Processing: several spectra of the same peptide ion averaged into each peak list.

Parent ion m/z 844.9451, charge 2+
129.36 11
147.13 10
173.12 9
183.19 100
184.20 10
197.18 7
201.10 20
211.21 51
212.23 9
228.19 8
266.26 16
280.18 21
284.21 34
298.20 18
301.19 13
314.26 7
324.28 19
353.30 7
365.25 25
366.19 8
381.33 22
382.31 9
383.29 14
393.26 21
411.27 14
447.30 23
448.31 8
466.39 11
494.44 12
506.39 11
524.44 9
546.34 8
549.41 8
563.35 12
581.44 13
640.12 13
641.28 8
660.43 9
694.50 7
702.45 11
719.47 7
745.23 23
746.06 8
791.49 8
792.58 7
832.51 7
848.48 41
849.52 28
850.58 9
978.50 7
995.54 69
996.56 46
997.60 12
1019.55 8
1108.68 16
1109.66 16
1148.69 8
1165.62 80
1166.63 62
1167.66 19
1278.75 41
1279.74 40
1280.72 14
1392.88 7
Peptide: EAPILGIFGMNVYHK, near certain, 99%
Modified residues: none | Calculated mass: 1687.8756 Da | Explained intensity: 70% | Bond coverage: 13 of 14
Annotated peaks: 147.13 = y_1 | 284.21 = y_2 | 447.30 = y_3 | 546.34 = y_4 | 660.43 = y_5 | 791.49 = y_6 | 848.48 = y_7 | 995.54 = y_8 | 1108.68 = y_9 | 1165.62 = y_10 | 1278.75 = y_11 | 640.12 = y_11²⁺ | 745.23 = y_13²⁺ | 201.10 = b_2 | 298.20 = b_3 | 411.27 = b_4 | 524.44 = b_5 | 581.44 = b_6 | 694.50 = b_7 | 266.26 = y_2-H2O | 978.50 = y_8-NH3 | 1148.69 = y_10-NH3 | 183.19 = b_2-H2O | 280.18 = b_3-H2O | 393.26 = b_4-H2O | 506.39 = b_5-H2O | 563.35 = b_6-H2O | 173.12 = a_2 | 383.29 = a_4 | 448.31 = y_3 iso1 | 849.52 = y_7 iso1 | 996.56 = y_8 iso1 | 1166.63 = y_10 iso1 | 1279.74 = y_11 iso1

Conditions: Source species: Zea mays. How were the ions fragmented? By HCD. Fragment tolerance: 0.5 m/z.